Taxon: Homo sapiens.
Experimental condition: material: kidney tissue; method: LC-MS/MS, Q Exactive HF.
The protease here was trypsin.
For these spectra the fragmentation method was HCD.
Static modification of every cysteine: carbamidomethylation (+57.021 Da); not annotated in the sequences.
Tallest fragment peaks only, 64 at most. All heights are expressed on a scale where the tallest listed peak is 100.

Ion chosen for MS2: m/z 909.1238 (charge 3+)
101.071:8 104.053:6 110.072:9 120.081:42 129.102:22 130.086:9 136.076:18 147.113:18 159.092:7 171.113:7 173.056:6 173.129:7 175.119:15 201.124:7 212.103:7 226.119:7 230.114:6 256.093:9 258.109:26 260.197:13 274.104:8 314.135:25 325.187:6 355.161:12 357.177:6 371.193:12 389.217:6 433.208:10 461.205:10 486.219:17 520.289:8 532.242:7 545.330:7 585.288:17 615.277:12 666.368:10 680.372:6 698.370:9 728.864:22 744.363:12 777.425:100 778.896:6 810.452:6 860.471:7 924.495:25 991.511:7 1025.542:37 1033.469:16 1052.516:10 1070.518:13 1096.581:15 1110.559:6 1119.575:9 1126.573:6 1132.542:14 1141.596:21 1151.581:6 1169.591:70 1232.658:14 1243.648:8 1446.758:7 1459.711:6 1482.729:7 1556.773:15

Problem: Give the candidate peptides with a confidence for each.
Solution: (carb)-ETVSQRPGATVPTDFATFPSSAFLR
Probability: 99%

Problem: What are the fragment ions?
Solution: immonium Q 101.071; immonium F 120.081; b1 173.056; TV-CO internal 173.129; y1 175.119; TV internal 201.124; GAT-H2O internal 212.103; PGA internal 226.119; GAT internal 230.114; b2-H2O 256.093; b2 274.104; PTD internal 314.135; b3-H2O 355.161; y7²⁺ 389.217; TFPS internal 433.208; PTDF internal 461.205; PTDFA internal 532.242; y6 680.372; b6 744.363; y7 777.425; y14²⁺ 778.896; y8 924.495; y19²⁺ 991.511; y9 1025.542; b10-H2O 1052.516; b10 1070.518; y10 1096.581; a11 1141.596; b11-H2O 1151.581; b11 1169.591; y11 1243.648; y13 1459.711; b14 1482.729; y14 1556.773

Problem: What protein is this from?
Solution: Dynactin subunit 1 (DCTN1, Q14203), residues 1209 to 1233.

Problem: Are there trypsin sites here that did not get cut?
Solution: No missed cleavages.

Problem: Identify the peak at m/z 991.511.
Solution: The m/z 991.511 peak is y19²⁺, meaning the last 19 residues (PGATVPTDFATFPSSAFLR), charge 2+.